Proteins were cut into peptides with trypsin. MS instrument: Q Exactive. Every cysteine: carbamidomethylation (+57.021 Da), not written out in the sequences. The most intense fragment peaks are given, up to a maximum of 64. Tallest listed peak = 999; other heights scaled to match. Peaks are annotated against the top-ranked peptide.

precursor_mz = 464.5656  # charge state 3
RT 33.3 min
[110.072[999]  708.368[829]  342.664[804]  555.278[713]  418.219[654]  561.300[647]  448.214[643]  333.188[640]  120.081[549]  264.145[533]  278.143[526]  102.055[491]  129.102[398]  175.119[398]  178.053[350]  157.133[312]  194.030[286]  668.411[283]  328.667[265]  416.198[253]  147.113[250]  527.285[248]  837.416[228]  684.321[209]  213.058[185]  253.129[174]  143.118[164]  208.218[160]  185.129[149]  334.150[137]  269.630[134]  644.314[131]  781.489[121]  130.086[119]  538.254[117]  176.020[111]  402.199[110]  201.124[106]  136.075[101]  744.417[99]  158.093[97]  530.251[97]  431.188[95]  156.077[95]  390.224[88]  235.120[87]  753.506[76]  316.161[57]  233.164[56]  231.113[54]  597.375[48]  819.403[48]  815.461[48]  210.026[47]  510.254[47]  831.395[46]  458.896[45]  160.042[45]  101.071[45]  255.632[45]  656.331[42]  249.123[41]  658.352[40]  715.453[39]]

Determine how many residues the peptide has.
Number of residues: 11.

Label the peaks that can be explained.
175.119 = y1 +R; 333.188 = y3 +SA; 448.214 = y4 +D; 561.300 = y5 +L; 708.368 = y6 +F; 837.416 = y7 +E; 418.219 = b3 +RFN; 555.278 = b4 +H; 278.143 = b4++; 684.321 = b5 +E; 342.664 = b5++; 831.395 = b6 +F; 416.198 = b6++; 530.251 = b8++ +LD; 158.093 = y1-NH3; 316.161 = y3-NH3; 431.188 = y4-NH3; 819.403 = y7-H2O; 538.254 = b4-NH3; 269.630 = b4-NH3++; 334.150 = b5-NH3++; 390.224 = a3; 527.285 = a4; 102.055 = E immonium; 110.072 = H immonium; 120.081 = F immonium

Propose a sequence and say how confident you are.
#1 RFNHEFLDSAR (99%)